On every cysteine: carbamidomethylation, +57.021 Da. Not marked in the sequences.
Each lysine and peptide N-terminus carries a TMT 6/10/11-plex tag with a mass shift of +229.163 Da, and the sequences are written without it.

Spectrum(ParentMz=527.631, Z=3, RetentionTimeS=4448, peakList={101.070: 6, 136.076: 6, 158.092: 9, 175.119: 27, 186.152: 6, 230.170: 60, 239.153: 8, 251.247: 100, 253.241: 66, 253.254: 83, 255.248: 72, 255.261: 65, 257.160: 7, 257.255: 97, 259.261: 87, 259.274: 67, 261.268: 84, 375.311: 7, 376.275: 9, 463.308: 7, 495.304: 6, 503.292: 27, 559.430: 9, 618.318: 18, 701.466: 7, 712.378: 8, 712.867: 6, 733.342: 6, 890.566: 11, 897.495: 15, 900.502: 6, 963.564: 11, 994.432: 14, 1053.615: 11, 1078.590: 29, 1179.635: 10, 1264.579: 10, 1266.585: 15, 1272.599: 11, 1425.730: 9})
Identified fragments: y1 = 175.119, y4 = 503.292, y5 = 618.318, y6 = 733.342, b2 = 701.466, b4 = 963.564, b5 = 1078.590, b6 = 1179.635, y1-NH3 = 158.092, y2-NH3 = 257.160, a1 = 559.430, Q immonium = 101.070, cleaved tag = 230.170
Suggested sequence: KNFDDTQVR - fairly confident
Modified residues: only the fixed ones
Matched intensity: 20%
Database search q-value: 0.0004
Residues whose order the peaks leave open: K1-N2, Q7-V8

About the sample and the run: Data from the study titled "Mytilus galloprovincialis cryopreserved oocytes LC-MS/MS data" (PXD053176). Organism(s): Mytilus galloprovincialis. The sample: material: oocytes; multiplexed conditions: seawater control, DMSO 1.5 M, ethylene glycol 1.5 M, each cryoprotectant with flash freezing or monitored slow freezing; fraction: 5. Protein digestion was performed with trypsin. What were the spectra measured on? LTQ Orbitrap Elite.